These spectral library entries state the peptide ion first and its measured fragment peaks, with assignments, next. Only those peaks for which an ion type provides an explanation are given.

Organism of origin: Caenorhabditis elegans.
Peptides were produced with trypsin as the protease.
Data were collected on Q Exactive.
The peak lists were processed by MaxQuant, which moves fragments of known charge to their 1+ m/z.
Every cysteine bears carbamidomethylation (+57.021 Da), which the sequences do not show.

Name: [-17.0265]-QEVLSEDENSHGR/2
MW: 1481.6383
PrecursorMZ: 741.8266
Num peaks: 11
175.119 5 y1
232.140 19 y2
312.153 4 a3
340.150 34 b3
369.199 6 y3
515.711 11 y9++
572.256 12 y10++
699.314 21 y6
814.339 26 y7
943.392 34 y8
1030.417 100 y9
Match confidence: very high, 99%

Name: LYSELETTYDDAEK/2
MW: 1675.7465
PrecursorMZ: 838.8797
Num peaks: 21
147.112 10 y1
217.081 9 SE internal
249.159 83 a2
251.102 4 YS internal
265.119 5 TY internal
277.155 30 b2
330.167 4 y3-NH3
347.191 5 y3
380.141 5 YSE internal
462.221 5 y4
475.217 5 b4-H2O
493.231 5 b4
577.243 12 y5
740.306 18 y6
773.339 5 y13-H2O++
841.359 16 y7
942.402 50 y8
1071.450 48 y9
1184.536 40 y10
1313.562 5 y11
1400.601 100 y12
Match confidence: very high, 99%

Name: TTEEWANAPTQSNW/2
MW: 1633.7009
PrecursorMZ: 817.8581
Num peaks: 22
159.092 100 W immonium
185.092 5 b2-H2O
187.087 4 y1-H2O
202.082 5 SN internal
203.103 7 b2
205.097 34 y1
241.081 5 EE-H2O internal
259.092 21 EE internal
302.114 21 y2-NH3
309.156 10 PTQ-H2O internal
314.134 31 b3-H2O
319.139 6 y2
327.166 23 PTQ internal
332.145 4 b3
414.199 4 PTQS internal
461.189 6 b4
714.321 5 y6-H2O
715.304 13 y6-NH3
718.301 7 b6
732.330 68 y6
803.368 25 y7
903.381 24 b8
Match confidence: very high, 99%